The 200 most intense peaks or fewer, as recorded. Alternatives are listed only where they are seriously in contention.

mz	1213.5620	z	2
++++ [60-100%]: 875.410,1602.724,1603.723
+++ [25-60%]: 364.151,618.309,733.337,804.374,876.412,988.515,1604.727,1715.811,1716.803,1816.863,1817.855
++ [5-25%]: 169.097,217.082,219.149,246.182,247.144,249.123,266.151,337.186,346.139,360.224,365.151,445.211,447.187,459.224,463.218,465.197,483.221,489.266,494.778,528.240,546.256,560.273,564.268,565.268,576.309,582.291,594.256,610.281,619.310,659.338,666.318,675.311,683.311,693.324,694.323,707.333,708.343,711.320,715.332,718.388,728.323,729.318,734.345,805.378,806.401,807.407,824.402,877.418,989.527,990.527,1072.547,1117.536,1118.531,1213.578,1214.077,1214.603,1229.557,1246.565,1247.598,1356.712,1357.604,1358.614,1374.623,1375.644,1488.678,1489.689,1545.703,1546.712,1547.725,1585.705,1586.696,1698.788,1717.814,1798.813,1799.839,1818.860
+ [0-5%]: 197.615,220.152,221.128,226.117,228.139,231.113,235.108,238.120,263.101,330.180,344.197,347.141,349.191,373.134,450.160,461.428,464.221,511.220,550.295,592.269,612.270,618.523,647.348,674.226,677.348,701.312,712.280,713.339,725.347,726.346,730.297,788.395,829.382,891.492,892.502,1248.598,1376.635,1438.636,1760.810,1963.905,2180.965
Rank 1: VFTDFTLGGNQEEIAADEENVK - 0.90
Modifications: none; Chemical formula: C105H160N26O40; Theoretical neutral mass: 2425.1285 Da; Bond coverage: 16 of 21; Neutral mass: 2425.109 Da; Termini: one end was not made by the enzyme; Residues whose order the peaks leave open: V1-F2, T3-D4, N10-E12, V21-K22
Ions assigned: 217.082 = TD internal, 219.149 = a2, 220.152 = a2 isotope, 221.128 = FT-CO internal, 231.113 = FT-H2O internal, 235.108 = DF-CO internal, 246.182 = y2, 247.144 = b2, 249.123 = FT internal, 263.101 = DF internal, 330.180 = b3-H2O, 346.139 = FTD-H2O internal, 347.141 = FTD-H2O internal isotope, 360.224 = y3, 364.151 = FTD internal, 365.151 = FTD internal isotope, 373.134 = EEN internal, 445.211 = b4-H2O, 463.218 = b4, 464.221 = b4 isotope, 465.197 = TDFT internal, 489.266 = y4, 511.220 = FTDF internal, 582.291 = a5, 592.269 = b5-H2O, 610.281 = b5, 618.309 = y5, 619.310 = y5 isotope, 693.324 = b6-H2O, 694.323 = b6-H2O isotope, 715.332 = y6-H2O, 733.337 = y6, 734.345 = y6 isotope, 804.374 = y7, 805.378 = y7 isotope, 806.401 = b7-H2O, 807.407 = b7-H2O isotope, 875.410 = y8, 876.412 = y8 isotope, 877.418 = y8 2nd isotope, 1117.536 = y10, 1118.531 = y10 isotope, 1213.578 = precursor(2+), 1214.077 = precursor(2+) isotope, 1229.557 = y11-NH3, 1357.604 = y12-NH3, 1358.614 = y12-NH3 isotope, 1438.636 = b13, 1488.678 = y13, 1489.689 = y13 isotope, 1545.703 = y14, 1546.712 = y14 isotope, 1547.725 = y14 2nd isotope, 1585.705 = y15-NH3, 1586.696 = y15-NH3 isotope, 1602.724 = y15, 1603.723 = y15 isotope, 1604.727 = y15 2nd isotope, 1698.788 = y16-NH3, 1715.811 = y16, 1716.803 = y16 isotope, 1717.814 = y16 2nd isotope, 1799.839 = y17-NH3, 1816.863 = y17, 1817.855 = y17 isotope, 1818.860 = y17 2nd isotope, 1963.905 = y18, 2180.965 = b20

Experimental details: Organism of origin: Arabidopsis thaliana. Recorded for this sample: material: seedlings; time: 8 days growth, 6 h biotin labelling; medium: liquid medium; extract: streptavidin-purified biotinylated proteins, on-bead trypsin digest. The proteins underwent trypsin digestion. Which instrument? Q Exactive Plus.